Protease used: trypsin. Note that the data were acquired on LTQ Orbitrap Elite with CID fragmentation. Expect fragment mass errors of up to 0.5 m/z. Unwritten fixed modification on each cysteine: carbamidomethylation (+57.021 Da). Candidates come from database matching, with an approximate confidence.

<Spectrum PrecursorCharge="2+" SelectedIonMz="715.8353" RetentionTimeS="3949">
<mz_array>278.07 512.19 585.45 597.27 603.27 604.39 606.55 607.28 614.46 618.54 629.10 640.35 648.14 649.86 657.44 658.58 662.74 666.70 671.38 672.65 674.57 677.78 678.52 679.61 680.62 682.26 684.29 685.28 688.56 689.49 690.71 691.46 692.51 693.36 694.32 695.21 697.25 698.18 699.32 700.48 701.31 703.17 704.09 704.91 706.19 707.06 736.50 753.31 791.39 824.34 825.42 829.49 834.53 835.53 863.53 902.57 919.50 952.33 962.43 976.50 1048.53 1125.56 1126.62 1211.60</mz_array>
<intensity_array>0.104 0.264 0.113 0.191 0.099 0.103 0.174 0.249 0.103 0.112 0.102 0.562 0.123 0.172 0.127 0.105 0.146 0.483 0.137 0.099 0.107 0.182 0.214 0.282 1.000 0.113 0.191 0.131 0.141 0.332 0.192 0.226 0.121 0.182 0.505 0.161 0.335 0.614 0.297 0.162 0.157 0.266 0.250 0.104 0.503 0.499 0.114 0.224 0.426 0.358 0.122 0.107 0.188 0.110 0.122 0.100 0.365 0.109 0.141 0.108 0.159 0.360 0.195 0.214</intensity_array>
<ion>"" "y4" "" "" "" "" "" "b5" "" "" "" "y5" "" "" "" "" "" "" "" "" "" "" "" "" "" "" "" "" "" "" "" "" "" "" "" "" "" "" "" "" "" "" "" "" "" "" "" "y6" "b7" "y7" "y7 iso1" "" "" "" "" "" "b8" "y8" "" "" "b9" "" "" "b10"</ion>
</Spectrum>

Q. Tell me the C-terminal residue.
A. Asparagine, symbol N.

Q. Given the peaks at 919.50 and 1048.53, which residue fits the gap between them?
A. A difference of 129.03 is observed; it matches glutamate (E), residue mass 129.04.

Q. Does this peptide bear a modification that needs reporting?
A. Yes. Modification(s): oxidation on M3.

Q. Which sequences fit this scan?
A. LFM(+15.99)AQALQEYSN
Est. probability: 0.99
Alternative assignments: none in contention

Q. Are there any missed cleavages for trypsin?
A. There are none.

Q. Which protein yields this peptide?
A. Eukaryotic translation initiation factor 3 subunit H (Eif3h, Q6P9U8), residues 341 to 352; it is shared, with other genes numbering 1.